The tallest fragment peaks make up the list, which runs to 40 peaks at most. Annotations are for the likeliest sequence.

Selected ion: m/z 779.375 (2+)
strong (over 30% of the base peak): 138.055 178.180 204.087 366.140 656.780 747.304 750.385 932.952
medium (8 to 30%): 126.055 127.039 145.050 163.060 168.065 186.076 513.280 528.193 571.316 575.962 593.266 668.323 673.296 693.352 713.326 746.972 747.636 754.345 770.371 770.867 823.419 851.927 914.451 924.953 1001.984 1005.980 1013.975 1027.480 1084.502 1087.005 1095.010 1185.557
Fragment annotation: 513.280 = y5, 1027.480 = y10, 1084.502 = y11, 1185.557 = y12, 673.296 = y13^2, 770.371 = precursor-H2O^2, 770.867 = precursor-NH3^2
Candidate: VIC(+57.02)TGPNDTSPGSPR
Est. probability: 90%
Next best: -
Calculated mass: 1556.7253 Da | Cleavages seen: 5 of 14 | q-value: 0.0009 | Measured neutral mass: 1556.735 Da

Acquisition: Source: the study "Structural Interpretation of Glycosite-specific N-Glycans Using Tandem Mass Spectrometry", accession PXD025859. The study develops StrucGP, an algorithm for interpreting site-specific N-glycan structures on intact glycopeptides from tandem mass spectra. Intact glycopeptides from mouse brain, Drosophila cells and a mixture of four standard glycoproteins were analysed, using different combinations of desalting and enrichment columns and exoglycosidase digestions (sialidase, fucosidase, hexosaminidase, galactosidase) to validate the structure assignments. Sample details: organism: Mus musculus; material: brain; treatment: hexosaminidase. The digestion used trypsin. Fragmentation by HCD; spectra measured on Orbitrap Fusion Lumos.